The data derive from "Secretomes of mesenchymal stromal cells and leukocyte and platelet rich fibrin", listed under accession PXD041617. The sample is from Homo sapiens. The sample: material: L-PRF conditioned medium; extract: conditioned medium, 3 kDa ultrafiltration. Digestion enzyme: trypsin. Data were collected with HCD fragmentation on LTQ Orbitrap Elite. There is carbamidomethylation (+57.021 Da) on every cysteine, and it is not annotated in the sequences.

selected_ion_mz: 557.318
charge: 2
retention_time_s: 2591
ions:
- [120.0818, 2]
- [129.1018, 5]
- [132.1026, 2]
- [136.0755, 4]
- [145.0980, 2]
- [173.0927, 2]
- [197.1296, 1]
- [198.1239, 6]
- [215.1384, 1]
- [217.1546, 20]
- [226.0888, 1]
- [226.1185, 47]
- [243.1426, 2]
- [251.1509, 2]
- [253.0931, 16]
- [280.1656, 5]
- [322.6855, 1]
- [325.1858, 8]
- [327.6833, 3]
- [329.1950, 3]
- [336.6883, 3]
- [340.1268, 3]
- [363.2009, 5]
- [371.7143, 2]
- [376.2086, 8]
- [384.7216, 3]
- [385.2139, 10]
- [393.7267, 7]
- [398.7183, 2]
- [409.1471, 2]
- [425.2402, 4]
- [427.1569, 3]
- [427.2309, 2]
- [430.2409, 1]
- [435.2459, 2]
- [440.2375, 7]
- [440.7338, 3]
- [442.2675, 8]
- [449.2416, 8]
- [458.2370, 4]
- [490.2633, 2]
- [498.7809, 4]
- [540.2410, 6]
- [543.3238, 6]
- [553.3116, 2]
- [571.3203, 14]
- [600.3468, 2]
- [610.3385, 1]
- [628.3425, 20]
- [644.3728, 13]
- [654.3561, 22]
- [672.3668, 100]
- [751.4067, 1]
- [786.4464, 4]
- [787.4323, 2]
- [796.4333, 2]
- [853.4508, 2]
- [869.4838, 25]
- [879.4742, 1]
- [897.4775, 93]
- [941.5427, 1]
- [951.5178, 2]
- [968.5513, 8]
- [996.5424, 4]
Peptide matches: {"TARELTPQVV": 0.99}
Formula: C48H84N14O16; Matched intensity: 80%; Backbone bonds with an ion: 8 of 9; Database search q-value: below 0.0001; Protein match: Vinculin (VCL, P18206); Location: 667-676; Taxon: Homo sapiens; Cleavage: one end was not made by the enzyme; Residues whose order the peaks leave open: T1-A2
Explained peaks: a2 at 145.0980 | b2 at 173.0927 | LT-H2O internal at 197.1296 | PQ-CO internal at 198.1239 | LT internal at 215.1384 | y2 at 217.1546 | PQ internal at 226.1185 | PQV internal at 325.1858 | b6-H2O++ at 327.6833 | b3 at 329.1950 | b6++ at 336.6883 | b7-H2O++ at 376.2086 | b7++ at 385.2139 | y4-NH3 at 425.2402 | a4 at 430.2409 | b8-H2O++ at 440.2375 | b8-NH3++ at 440.7338 | y4 at 442.2675 | b8++ at 449.2416 | b4 at 458.2370 | b9-NH3++ at 490.2633 | b9++ at 498.7809 | a5 at 543.3238 | b5-H2O at 553.3116 | b5 at 571.3203 | a6 at 644.3728 | b6-H2O at 654.3561 | b6 at 672.3668 | b7-H2O at 751.4067 | a8 at 869.4838 | b8-H2O at 879.4742 | b8 at 897.4775 | y8 at 941.5427 | a9 at 968.5513 | b9 at 996.5424